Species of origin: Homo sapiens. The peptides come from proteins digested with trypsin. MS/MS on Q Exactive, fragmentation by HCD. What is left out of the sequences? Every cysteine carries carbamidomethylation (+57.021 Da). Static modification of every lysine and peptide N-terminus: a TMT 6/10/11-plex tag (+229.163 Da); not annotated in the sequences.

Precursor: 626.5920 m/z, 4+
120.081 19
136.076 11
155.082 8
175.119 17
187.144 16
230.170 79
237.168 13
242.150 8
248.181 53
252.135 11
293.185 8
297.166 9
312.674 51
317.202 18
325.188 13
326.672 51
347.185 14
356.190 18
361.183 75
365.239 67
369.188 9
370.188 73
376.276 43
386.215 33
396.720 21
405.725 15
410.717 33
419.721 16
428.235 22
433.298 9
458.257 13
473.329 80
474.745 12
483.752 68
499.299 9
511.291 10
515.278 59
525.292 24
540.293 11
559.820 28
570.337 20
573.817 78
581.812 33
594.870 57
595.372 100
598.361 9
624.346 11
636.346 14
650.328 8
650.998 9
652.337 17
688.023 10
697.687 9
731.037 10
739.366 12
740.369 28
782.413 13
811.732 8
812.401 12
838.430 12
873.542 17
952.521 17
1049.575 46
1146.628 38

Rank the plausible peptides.
NNGHSVQLTLPPGLEM(ox)ALGPGR
Conf.: probable

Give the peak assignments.
175.119: y1, 386.215: y4, 499.299: y5, 570.337: y6, 458.257: b2, 515.278: b3, 652.337: b4, 326.672: b4++, 739.366: b5, 370.188: b5++, 838.430: b6, 419.721: b6++, 483.752: b7++, 540.293: b8++, 369.188: y4-NH3, 782.413: y8-CH4SO, 952.521: y10-CH4SO, 1049.575: y11-CH4SO, 1146.628: y12-CH4SO, 361.183: b5-H2O++, 410.717: b6-H2O++, 474.745: b7-H2O++, 581.812: b9-H2O++, 624.346: a4, 242.150: internal ALG, 252.135: internal PPG, 325.188: internal LGPG, 230.170: whole tag

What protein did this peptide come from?
Carbonic anhydrase 9 (CA9, Q16790), residues 197 to 218.

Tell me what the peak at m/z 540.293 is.
Peak at m/z 540.293, assigned b8++: the first 8 residues (NNGHSVQL), charge 2+.